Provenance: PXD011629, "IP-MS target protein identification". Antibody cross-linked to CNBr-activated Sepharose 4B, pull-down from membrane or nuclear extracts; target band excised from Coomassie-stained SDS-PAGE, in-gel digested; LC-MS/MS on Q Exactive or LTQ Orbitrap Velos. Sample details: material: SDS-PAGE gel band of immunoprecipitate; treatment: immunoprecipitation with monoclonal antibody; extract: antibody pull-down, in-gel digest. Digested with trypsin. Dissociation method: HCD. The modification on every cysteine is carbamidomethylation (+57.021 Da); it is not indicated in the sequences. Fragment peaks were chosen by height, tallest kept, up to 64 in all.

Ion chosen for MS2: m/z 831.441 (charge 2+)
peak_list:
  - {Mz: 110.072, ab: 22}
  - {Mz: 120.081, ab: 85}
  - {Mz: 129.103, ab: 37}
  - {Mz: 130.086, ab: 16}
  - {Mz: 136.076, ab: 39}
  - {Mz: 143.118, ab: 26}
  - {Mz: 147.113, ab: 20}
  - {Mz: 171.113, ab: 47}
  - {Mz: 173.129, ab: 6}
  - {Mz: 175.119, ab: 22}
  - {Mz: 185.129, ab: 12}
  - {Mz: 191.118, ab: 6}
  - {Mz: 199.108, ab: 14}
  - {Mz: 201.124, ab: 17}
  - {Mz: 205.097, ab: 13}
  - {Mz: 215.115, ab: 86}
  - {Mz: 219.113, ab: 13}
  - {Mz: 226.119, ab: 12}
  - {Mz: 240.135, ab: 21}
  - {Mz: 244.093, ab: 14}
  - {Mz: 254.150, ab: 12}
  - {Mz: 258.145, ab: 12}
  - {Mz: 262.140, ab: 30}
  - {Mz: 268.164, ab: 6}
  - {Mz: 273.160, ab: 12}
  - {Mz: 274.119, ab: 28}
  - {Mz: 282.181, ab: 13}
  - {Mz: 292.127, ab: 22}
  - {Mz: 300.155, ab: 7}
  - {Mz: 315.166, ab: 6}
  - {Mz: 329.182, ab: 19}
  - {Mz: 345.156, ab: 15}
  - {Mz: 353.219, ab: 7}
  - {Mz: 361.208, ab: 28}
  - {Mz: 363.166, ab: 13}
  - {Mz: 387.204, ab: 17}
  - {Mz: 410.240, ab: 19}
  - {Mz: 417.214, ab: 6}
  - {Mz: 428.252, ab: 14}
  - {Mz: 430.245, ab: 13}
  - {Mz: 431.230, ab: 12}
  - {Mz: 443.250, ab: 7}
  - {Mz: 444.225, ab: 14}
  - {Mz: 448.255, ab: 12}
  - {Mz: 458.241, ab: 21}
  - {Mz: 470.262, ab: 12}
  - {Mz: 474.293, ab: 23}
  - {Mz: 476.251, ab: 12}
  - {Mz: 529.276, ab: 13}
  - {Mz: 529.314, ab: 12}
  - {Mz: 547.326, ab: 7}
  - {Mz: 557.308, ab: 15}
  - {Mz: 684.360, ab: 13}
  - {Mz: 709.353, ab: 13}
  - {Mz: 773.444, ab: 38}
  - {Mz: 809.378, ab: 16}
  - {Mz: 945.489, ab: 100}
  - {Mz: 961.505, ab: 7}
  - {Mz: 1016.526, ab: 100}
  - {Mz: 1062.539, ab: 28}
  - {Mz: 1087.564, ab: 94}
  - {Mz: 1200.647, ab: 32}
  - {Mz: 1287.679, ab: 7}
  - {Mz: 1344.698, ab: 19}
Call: RISAM[Oxidation]AVAERVSAER
Confidence in the match: strong, 90%
Modified residues: oxidation on M5
Calculated monoisotopic mass: 1660.8679 Da
Matched intensity: 19%
Cleavages seen: 5 of 14
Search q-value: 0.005
Taxon: Zea mays
Order not fixed by the main ion series: R1-M5, A6-E9, R10-V11, A13-E14
Fragment ions: 175.119 [y1] | 444.225 [y4-H2O] | 945.489 [b9] | 1087.564 [y10] | 1200.647 [b11] | 1287.679 [b12]